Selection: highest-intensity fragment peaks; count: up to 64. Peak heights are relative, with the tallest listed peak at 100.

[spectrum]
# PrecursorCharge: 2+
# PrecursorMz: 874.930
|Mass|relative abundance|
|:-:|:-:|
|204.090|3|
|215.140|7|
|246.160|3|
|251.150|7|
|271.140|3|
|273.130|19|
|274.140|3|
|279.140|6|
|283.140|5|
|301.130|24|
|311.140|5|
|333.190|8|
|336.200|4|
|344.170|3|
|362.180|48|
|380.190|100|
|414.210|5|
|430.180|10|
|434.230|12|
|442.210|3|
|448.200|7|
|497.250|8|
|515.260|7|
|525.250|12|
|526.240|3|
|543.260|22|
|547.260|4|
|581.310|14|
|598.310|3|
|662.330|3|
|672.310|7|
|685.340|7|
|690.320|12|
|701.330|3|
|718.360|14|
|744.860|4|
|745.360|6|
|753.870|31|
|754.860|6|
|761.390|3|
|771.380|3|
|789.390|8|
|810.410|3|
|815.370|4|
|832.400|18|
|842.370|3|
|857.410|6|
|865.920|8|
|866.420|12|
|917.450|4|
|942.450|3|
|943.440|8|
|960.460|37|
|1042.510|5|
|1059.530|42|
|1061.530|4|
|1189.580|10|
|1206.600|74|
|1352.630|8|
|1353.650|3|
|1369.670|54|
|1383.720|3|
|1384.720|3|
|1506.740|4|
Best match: ELHYFVQNHFTSAR
P(correct): 0.99
Calculated monoisotopic mass: 1747.8431 Da; Explained intensity: 87%; Bond coverage: 12 of 13; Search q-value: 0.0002; Source protein: Cytochrome b-c1 complex subunit 2, mitochondrial (Uqcrc2, P32551); Position in protein: 203-216; Cleavage: one end was not made by the enzyme
Interpreted peaks:
a2 215.140
y2 246.160
internal LH 251.150
internal HY 301.130
internal YF 311.140
y3 333.190
b3-H2O 362.180
b3 380.190
internal LHY 414.210
y4 434.230
internal HYF 448.200
a4 515.260
b4-H2O 525.250
b4 543.260
y5 581.310
a5 662.330
b5-H2O 672.310
y11^2 685.340
b5 690.320
y6-NH3 701.330
y6 718.360
y12-H2O^2 744.860
y12-NH3^2 745.360
y12^2 753.870
b6-H2O 771.380
b6 789.390
y13^2 810.410
y7-NH3 815.370
y7 832.400
parent-H2O^2 865.920
parent-NH3^2 866.420
b7 917.450
y8-H2O 942.450
y8-NH3 943.440
y8 960.460
y9-NH3 1042.510
y9 1059.530
y10-NH3 1189.580
y10 1206.600
y11-NH3 1352.630
y11 1369.670
y12 1506.740

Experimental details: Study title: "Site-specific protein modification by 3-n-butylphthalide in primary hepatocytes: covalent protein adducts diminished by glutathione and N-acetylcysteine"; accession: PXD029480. Organism: Rattus norvegicus. The proteins underwent trypsin digestion. Recorded on Q Exactive HF-X.